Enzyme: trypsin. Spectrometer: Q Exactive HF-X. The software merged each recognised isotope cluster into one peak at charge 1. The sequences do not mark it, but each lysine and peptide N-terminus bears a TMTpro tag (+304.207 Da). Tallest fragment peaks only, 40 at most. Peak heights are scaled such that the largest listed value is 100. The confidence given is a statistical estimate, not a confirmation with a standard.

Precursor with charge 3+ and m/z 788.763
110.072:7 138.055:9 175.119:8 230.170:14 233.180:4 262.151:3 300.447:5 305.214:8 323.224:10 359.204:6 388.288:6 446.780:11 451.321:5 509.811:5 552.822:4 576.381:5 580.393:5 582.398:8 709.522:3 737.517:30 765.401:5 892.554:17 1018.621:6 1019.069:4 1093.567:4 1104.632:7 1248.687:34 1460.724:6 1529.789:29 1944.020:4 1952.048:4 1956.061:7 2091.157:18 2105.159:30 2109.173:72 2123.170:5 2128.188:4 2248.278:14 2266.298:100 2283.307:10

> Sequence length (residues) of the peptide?
13 residues long.

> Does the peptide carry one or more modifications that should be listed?
Yes. Modification entry: phosphorylation on S3.

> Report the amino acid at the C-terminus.
Arginine [R].

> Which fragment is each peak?
175.119 [y1 +R], 262.151 [y2 +S], 359.204 [y3 +P], 892.554 [y5 +TK], 446.780 [y5(2+)], 1104.632 [y7 +PD], 552.822 [y7(2+)], 1248.687 [y9 +GS], 737.517 [b1 +K], 1529.789 [y12-H3PO4], 765.401 [y12-H3PO4(2+)], 1018.621 [b4-H3PO4], 509.811 [b4-H3PO4(2+)], 709.522 [a1], 305.214 [tag ion]

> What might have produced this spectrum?
1. KPS(ph)DGSPDTKPSR	99%

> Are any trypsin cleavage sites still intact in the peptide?
None.